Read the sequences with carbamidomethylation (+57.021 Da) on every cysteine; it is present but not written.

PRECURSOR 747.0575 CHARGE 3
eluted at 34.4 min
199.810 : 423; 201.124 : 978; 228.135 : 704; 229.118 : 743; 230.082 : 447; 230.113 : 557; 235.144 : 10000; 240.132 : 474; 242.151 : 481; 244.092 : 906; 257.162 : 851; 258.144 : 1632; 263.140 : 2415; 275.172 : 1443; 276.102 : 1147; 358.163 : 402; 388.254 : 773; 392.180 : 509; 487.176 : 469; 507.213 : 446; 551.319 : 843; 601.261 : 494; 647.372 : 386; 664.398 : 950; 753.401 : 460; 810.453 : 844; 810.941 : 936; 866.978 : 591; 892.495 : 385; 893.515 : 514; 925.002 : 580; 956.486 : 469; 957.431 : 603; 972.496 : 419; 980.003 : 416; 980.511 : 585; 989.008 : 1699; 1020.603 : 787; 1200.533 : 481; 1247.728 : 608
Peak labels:
201.124 int VE-CO
228.135 int IN
229.118 int VE
235.144 a2
242.151 int IQ
244.092 int NE
257.162 y2-H2O
258.144 y2-NH3
263.140 b2
275.172 y2
358.163 int EDI
388.254 y3
392.180 b3
487.176 int NEEN
507.213 b4
551.319 y4
647.372 y5-NH3
664.398 y5
753.401 y12++
866.978 y14++
980.003 y16-H2O++
980.511 y16-NH3++
989.008 y16++
1020.603 y8
1247.728 y10
Assignment: YVEDINEENIKDILYIQK (99%)
Molecular formula: C101H159N23O34
Matched intensity: 77%
Bond coverage: 10 of 17
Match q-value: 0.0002
Observed mass: 2238.151 Da

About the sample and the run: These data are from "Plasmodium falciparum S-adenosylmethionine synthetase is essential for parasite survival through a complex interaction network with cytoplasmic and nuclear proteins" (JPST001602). Sample details: organism: Plasmodium falciparum; strain: NF54; extract: streptavidin pull-down of biotinylated proteins; method: nanoLC-MS/MS Orbitrap Exploris 480 DDA positive mode. Proteolysis: trypsin. The experiment used HCD for fragmentation.